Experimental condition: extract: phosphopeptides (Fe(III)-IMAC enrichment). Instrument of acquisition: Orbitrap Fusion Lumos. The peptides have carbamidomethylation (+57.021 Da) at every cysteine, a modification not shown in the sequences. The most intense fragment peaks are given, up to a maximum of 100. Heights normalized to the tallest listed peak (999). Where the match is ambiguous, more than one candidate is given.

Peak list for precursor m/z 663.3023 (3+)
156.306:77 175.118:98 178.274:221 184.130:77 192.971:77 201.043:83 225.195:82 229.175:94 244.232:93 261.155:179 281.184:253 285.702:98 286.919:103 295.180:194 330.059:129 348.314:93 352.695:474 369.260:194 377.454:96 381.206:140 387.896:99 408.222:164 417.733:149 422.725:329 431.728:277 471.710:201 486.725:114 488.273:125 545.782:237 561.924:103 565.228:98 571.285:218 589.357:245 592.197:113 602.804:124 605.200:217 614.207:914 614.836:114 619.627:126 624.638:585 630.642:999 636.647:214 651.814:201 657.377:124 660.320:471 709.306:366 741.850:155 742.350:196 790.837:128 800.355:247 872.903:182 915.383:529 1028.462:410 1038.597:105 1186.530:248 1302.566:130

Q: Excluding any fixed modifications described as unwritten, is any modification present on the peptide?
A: Yes, the peptide carries phosphorylation on T4.

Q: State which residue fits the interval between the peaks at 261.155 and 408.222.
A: The separation is 147.067, consistent with phenylalanine (F) at residue mass 147.068.

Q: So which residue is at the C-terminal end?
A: That is lysine (K).

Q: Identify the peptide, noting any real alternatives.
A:
* RVLT[Phospho]HDGTLDNDYFNK, probability 99%

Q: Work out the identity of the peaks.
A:
- y2, 261.155
- y3, 408.222
- y4, 571.285
- y6, 800.355
- y7, 915.383
- y8, 1028.462
- y10, 1186.530
- b3, 369.260
- b12(2+), 709.306
- b13(2+), 790.837
- b5-H3PO4, 589.357
- b5-H3PO4(2+), 295.180
- b6-H3PO4(2+), 352.695
- b7-H3PO4(2+), 381.206
- b8-H3PO4(2+), 431.728
- b8-H2O(2+), 471.710
- b9-H3PO4(2+), 488.273
- b10-H3PO4(2+), 545.782
- b11-H3PO4(2+), 602.804
- b12-H3PO4(2+), 660.320
- b13-H3PO4(2+), 741.850
- precursor-H3PO4(3+), 630.642
- b13-H3PO4(2+)+i, 742.350

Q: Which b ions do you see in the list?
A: b3, b12 and b13.